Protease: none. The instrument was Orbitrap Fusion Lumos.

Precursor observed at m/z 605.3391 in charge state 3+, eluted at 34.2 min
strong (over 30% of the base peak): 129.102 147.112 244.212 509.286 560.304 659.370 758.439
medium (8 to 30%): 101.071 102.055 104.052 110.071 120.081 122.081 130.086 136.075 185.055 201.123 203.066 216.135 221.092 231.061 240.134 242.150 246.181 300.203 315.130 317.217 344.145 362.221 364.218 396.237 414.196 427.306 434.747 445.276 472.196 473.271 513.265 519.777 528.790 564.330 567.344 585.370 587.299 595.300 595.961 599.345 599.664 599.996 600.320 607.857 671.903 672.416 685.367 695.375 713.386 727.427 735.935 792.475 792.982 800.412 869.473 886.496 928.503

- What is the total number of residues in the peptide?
  The peptide has 16 residues.

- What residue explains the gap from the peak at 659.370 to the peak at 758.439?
  Difference 99.069, in line with valine (V) (residue mass 99.068).

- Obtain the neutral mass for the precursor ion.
  1812.995 Da, i.e. (m/z − 1.00728) × 3.

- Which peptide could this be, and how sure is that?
  DDLQKLSKQVVDQAVK (very strong)

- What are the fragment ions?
  101.071 Imm-Q; 129.102 y1-H2O; 130.086 y1-NH3; 147.112 y1; 201.123 internal LS; 203.066 a2; 216.135 internal SK; 231.061 b2; 242.150 internal LQ; 246.181 y2; 315.130 internal DQA; 317.217 y3; 344.145 b3; 414.196 internal VDQA; 434.747 y8-H2O 2+; 445.276 y4; 519.777 b9-H2O 2+; 528.790 b9 2+; 560.304 y5; 599.664 p-NH3 3+; 599.996 p-NH3 3+ isotope; 607.857 y11 2+; 659.370 y6; 671.903 y12 2+; 685.367 b12 2+; 695.375 b6-H2O; 713.386 b6; 727.427 y13-NH3 2+; 735.935 y13 2+; 758.439 y7; 792.475 y14 2+; 792.982 y14 2+ isotope; 800.412 b7; 869.473 y8-NH3; 886.496 y8; 928.503 b8

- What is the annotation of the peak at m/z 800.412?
  m/z: 800.412 | Ion: b7 | Description: the first 7 residues (DDLQKLS), charge 1+

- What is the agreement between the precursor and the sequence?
  The theoretical value, m/z 605.3388, yields a relative error of +0.5 ppm.